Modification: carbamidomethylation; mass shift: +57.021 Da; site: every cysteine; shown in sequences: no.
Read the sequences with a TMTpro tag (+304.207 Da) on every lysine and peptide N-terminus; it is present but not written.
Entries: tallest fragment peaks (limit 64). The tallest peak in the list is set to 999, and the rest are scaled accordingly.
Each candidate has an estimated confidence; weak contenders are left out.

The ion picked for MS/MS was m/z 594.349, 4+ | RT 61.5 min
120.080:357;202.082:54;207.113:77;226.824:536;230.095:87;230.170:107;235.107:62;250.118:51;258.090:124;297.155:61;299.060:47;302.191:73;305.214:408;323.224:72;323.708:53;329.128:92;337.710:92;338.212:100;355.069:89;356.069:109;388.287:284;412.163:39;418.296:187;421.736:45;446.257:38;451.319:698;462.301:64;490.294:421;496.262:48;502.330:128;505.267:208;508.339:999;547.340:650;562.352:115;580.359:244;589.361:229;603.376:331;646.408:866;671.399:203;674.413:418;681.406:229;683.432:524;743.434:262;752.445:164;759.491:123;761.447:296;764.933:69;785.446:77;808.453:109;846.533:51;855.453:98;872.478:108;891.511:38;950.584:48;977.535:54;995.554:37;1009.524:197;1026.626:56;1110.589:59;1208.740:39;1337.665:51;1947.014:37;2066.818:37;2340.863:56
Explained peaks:
451.319  y1
580.359  y2
681.406  y3
752.445  y4
1009.524  y6
505.267  y6^2+
764.933  y8^2+
808.453  y9^2+
418.296  b1
547.340  b2
646.408  b3
759.491  b4
683.432  b7^2+
562.352  y2-18
496.262  y6-18^2+
329.128  int(PCA)
305.214  tag ion
Peptide: IEVISSKPCATEK
ID confidence: confident, 99%
Molecular formula: C86[13C]21H183N19[15N]6O31S; Theoretical neutral mass: 2373.3759 Da; Intensity explained: 42%; Bond coverage: 10 of 12; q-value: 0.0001; Protein match: NADP-dependent malate dehydrogenase (Bd1834, Q6MM14); Residues: 34-46; Neutral mass: 2373.367 Da
Likely also present: GQIASFSNYGK (3+), giving b2 490.294, y2 508.339, b3 603.376, y3 671.399, b4 674.413, b5 761.447, y4 785.446, y5 872.478

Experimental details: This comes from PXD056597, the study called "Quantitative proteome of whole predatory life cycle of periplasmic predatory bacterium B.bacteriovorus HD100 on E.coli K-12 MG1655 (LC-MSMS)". Organism(s): Bdellovibrio bacteriovorus HD100. Conditions of this sample: strain: HD100 and K-12 MG1655; material: cell pellet; genotype: wild type; medium: Ca/HEPES buffer. Proteins were subjected to digestion with trypsin. Instrument for these spectra: Orbitrap Fusion Lumos.